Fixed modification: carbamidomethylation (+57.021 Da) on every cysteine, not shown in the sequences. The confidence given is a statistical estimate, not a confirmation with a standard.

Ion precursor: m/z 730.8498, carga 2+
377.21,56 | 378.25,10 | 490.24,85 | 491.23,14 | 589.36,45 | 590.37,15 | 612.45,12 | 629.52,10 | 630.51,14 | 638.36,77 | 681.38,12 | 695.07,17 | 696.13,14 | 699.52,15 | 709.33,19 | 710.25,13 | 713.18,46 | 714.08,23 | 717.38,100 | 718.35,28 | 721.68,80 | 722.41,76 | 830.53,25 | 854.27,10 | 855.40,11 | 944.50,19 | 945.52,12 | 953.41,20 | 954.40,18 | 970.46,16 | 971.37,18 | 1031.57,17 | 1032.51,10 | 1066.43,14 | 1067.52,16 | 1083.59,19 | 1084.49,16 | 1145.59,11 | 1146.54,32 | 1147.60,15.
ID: ANEN(+0.98)SNIQVLSDR
Conf.: 0.65
Lower-ranked matches: ANENSN(+0.98)IQVLSDR 0.25; AN(+0.98)ENSNIQVLSDR 0.10
The peaks do not settle the modification site.
Source protein: Pre-mRNA 3'-end-processing factor FIP1 (Fip1l1, Q9D824)
Residues: 308-320
Species: Mus musculus
Neutral mass: 1459.685 Da
Ions assigned for the leading candidate: y3 at 377.21, y3 isotope at 378.25, y4 at 490.24, y4 isotope at 491.23, y5 at 589.36, y5 isotope at 590.37, y11++ at 638.36, y6 at 717.38, y6 isotope at 718.35, parent-H2O++ at 721.68, y7 at 830.53, b8-H2O at 854.27, b8-NH3 at 855.40, y8 at 944.50, y8 isotope at 945.52, b9-H2O at 953.41, b9 at 971.37, y9 at 1031.57, y9 isotope at 1032.51, b10-H2O at 1066.43, b10-NH3 at 1067.52, y10 at 1146.54, y10 isotope at 1147.60

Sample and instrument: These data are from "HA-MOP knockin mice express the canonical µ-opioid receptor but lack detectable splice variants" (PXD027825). The sample originates from Mus musculus. Sample conditions: material: brain HA immunoprecipitate, HA-MOP gel band; genotype: HA-MOP knock-in (HA-tagged Oprm1); treatment: fentanyl; dose: 300 µg/kg i.p; time: 15 min; extract: anti-HA immunoprecipitation, in-gel tryptic digest. The digestion used trypsin. Spectra from LTQ Orbitrap Velos, fragmentation method CID. Fragments were measured at unit resolution, so match them within 0.5 m/z.